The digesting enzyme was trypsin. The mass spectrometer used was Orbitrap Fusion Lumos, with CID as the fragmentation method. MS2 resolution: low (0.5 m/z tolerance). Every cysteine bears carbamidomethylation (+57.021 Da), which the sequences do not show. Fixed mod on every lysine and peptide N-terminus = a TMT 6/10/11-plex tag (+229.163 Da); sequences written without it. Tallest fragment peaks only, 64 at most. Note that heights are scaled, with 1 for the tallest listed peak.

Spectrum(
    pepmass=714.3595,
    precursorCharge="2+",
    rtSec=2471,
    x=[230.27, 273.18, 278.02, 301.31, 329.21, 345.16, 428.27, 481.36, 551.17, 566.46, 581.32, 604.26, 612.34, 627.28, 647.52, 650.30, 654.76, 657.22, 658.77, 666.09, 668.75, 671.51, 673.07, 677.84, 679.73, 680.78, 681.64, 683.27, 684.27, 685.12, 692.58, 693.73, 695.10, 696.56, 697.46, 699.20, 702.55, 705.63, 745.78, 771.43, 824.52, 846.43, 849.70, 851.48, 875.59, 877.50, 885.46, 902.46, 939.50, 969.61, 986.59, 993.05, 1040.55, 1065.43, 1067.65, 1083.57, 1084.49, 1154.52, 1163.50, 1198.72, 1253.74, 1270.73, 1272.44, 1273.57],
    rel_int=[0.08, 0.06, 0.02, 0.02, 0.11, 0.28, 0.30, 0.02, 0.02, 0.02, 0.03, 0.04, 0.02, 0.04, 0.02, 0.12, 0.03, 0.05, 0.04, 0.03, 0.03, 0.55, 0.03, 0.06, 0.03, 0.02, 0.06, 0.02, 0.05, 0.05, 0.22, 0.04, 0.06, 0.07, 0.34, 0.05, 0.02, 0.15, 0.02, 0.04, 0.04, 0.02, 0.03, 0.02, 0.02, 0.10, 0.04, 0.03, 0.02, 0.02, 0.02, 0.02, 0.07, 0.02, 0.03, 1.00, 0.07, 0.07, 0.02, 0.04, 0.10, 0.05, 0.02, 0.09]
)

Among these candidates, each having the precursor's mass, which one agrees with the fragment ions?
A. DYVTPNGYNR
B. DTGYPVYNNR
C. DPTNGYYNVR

Option C: DPTNGYYNVR. Number of matched b and y ions: 3 for A, 5 for B and 11 for C.

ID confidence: almost certain
What each peak is: 771.43 y6 | 885.46 y7 | 986.59 y8 | 1083.57 y9 | 345.16 b1 | 877.50 b6 | 1040.55 b7 | 1154.52 b8 | 1253.74 b9 | 697.46 b5-NH3 or y5-NH3 | 705.63 p-H2O(2+) | 1084.49 y9 13C